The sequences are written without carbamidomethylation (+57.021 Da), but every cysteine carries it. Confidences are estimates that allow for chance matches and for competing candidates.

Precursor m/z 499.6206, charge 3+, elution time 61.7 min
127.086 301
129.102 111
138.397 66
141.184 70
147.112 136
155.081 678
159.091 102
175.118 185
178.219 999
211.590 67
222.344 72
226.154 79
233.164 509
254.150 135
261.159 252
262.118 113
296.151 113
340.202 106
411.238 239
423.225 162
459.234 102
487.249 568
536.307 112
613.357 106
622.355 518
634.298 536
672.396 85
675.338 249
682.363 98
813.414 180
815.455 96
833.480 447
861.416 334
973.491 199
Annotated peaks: y1 +K (147.112) | y3 +FE (423.225) | y4 +L (536.307) | y7 +PTV (833.480) | y10(2+) +PAK[GG] (622.355) | b2 +GP (155.081) | b3 +V (254.150) | y1-H2O (129.102) | y7-H2O (815.455) | y10-H2O(2+) (613.357) | a2 (127.086) | a3 (226.154) | int PAK[GG] (411.238)
Suggested sequence: GPVPAK[GG]PTVLFEK
Reliability: confident
Molecular formula: C70H113N17O19
Mass error: +0.1 ppm
Matched intensity: 38%
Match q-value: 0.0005
Measured neutral mass: 1495.840 Da

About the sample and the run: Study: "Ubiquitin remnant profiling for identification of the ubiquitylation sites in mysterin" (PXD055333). Material from Homo sapiens was analysed. Experimental condition: strain: HEK293T; material: cells; genotype: mysterin wild type overexpression; extract: K-ε-GG ubiquitin remnant peptide enrichment. Digestion: trypsin. Fragment spectra were generated by HCD and measured on Orbitrap Fusion Lumos.